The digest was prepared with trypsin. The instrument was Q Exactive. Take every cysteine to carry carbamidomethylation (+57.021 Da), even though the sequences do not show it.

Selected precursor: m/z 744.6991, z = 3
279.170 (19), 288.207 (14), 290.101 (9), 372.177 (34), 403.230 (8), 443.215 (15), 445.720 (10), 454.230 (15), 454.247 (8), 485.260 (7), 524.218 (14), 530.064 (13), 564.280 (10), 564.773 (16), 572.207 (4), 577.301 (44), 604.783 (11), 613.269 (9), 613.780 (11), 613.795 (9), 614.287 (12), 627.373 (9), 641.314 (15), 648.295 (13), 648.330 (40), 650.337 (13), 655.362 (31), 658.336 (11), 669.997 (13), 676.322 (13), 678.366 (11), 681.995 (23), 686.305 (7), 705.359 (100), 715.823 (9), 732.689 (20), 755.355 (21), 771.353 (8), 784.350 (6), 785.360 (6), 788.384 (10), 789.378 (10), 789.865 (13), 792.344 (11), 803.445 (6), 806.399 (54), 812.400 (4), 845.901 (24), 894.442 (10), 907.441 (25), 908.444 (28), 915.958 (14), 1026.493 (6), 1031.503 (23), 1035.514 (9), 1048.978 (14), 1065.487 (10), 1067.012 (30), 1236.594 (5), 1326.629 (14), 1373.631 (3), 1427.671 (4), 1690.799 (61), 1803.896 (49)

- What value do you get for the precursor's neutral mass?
  Take the m/z, subtract 1.00728, multiply what remains by 3, and you get 2231.075 Da.

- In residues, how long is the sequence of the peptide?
  Its length is 21 residues.

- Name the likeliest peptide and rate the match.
  1. VAEELIFGHDDVTTGASSDLR, 99%

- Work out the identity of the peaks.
  288.207	y2
403.230	y3
577.301	y5
648.330	y6
705.359	y7
806.399	y8
907.441	y9
454.230	y9^2
1236.594	y12
1373.631	y13
715.823	y14^2
789.378	y15^2
1690.799	y16
845.901	y16^2
1803.896	y17
1031.503	y19^2
1067.012	y20^2
655.362	b6
613.795	b11^2
788.384	y8-H2O
445.720	y9-NH3^2
604.783	b11-H2O^2
755.355	b14-H2O^2
627.373	a6
290.101	internal-SSD
372.177	internal-EEL
443.215	internal-AEEL
485.260	internal-EELI
908.444	y9 iso1

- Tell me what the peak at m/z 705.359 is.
  m/z 705.359 is labelled y7, which refers to the last 7 residues (GASSDLR), charge 1+.